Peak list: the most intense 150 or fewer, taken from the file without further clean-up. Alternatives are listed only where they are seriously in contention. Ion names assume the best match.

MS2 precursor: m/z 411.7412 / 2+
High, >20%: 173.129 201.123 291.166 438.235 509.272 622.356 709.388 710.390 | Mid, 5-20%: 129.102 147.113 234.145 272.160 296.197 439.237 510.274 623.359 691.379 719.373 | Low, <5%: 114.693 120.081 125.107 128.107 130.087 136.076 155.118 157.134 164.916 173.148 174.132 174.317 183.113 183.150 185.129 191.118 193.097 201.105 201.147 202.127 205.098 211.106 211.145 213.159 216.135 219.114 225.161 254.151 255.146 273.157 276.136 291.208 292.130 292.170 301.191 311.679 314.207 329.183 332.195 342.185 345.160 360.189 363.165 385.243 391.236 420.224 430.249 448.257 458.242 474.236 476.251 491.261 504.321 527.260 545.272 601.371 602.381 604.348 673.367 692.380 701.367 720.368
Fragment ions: 147.113 is y1, 234.145 is y2, 291.166 is y3, 438.235 is y4, 509.272 is y5, 622.356 is y6, 311.679 is y6²⁺, 709.388 is y7, 201.123 is b2, 314.207 is b3, 385.243 is b4, 129.102 is y1-H2O, 130.087 is y1-NH3, 216.135 is y2-H2O, 273.157 is y3-H2O, 420.224 is y4-H2O, 211.106 is y4-NH3²⁺, 491.261 is y5-H2O, 604.348 is y6-H2O, 691.379 is y7-H2O, 183.113 is b2-H2O, 296.197 is b3-H2O, 173.129 is a2, 157.134 is int. LA-CO, 185.129 is int. LA, 191.118 is int. AF-CO, 205.098 is int. FG, 219.114 is int. AF, 254.151 is int. SLA-H2O, 272.160 is int. SLA, 276.136 is int. AFG, 292.130 is int. FGS, 332.195 is int. LAF, 363.165 is int. AFGS, 120.081 is imm(F), 174.132 is a2 isotope, 202.127 is b2 isotope, 292.170 is y3 isotope, 439.237 is y4 isotope, 510.274 is y5 isotope, 623.359 is y6 isotope, 692.380 is y7-H2O isotope, 710.390 is y7 isotope
Matches: {"LSLAFGSK": "99%"}
Mods: none
Elemental formula: C38H63N9O11
Mass error: +3.8 ppm
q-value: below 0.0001
Order not fixed by the main ion series: none

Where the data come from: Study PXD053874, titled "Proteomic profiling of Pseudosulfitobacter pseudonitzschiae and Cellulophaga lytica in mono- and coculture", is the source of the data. Species listed for the study: Cellulophaga lytica and Pseudosulfitobacter pseudonitzschiae. Recorded for this sample: material: cells from agar colonies; medium: RMAR agar (1.2% agar). Protease for the digest: trypsin. Acquisition: HCD on Orbitrap Exploris 480.